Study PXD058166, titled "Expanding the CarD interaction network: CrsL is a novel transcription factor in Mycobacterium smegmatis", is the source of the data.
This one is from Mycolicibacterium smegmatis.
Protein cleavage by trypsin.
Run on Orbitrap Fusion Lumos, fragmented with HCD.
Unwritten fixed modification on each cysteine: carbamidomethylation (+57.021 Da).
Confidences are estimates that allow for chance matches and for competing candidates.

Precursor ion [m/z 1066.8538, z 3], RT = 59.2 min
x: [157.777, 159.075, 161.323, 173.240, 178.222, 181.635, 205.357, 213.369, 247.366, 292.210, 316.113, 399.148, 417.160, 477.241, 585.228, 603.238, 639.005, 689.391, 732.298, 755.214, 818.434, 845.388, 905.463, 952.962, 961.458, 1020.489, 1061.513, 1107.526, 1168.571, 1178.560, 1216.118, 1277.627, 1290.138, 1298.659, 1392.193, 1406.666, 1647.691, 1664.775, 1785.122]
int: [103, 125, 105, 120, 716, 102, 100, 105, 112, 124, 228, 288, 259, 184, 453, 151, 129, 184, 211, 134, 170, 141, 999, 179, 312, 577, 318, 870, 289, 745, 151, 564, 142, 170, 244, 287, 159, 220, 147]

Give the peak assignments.
477.241 is y4+; 689.391 is y6+ +LV; 818.434 is y7+ +E; 905.463 is y8+ +S; 1020.489 is y9+ +N[Deamidated]; 1107.526 is y10+ +S; 1178.560 is y11+ +A; 1277.627 is y12+ +V; 1406.666 is y13+ +E; 1168.571 is y21++; 1298.659 is y23++ +FL; 316.113 is b3+ +DAE; 417.160 is b4+ +T; 603.238 is b5+ +W; 1664.775 is b14+; 961.458 is b16++ +KE; 1216.118 is y22-H2O++; 1290.138 is y23-NH3++; 399.148 is b4-H2O+; 585.228 is b5-H2O+; 732.298 is b6-H2O+; 159.075 is a2+

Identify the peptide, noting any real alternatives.
#1 DAETWFLSKTEELNKEVASN[Deamidated]SELVQSSR (0.99)

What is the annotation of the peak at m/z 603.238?
The ion observed at m/z 603.238 is b5+. It represents the first 5 residues (DAETW), charge 1+.